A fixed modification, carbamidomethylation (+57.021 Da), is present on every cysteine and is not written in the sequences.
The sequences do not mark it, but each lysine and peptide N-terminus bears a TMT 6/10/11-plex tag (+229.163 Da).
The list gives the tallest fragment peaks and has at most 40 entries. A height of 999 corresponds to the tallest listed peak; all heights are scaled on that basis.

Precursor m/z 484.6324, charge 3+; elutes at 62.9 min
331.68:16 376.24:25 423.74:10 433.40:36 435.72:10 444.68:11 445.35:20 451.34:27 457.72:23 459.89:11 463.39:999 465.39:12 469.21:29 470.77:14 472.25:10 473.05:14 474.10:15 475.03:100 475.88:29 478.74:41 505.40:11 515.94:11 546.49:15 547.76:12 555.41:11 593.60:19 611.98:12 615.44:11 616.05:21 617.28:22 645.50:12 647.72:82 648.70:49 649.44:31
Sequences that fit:
1. IYRPM(+15.99)IGK (fairly confident)
Modifications: oxidation on M5
Mass error: +1.2 ppm
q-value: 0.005
Source protein: 2-5A-dependent ribonuclease (RNASEL, Q05823)
Protein positions: 353-360
Organism: Homo sapiens
Assigned peaks: 433.40 y2, 376.24 y1

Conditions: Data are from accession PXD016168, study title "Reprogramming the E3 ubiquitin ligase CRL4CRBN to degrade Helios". The biological material was derived from Homo sapiens. Experimental condition: run type: fraction series; strain: Jurkat; material: cells; health: T-cell acute lymphoblastic leukemia cell line; time: 4 hours; tmt channels: vehicle (DMSO) x3, ALV1 1 µM, ALV2 1 µM; fraction: 20. Protease: trypsin. The spectra come from Orbitrap Fusion Lumos, and fragmentation was by CID. Fragment m/z values are accurate only to about 0.5.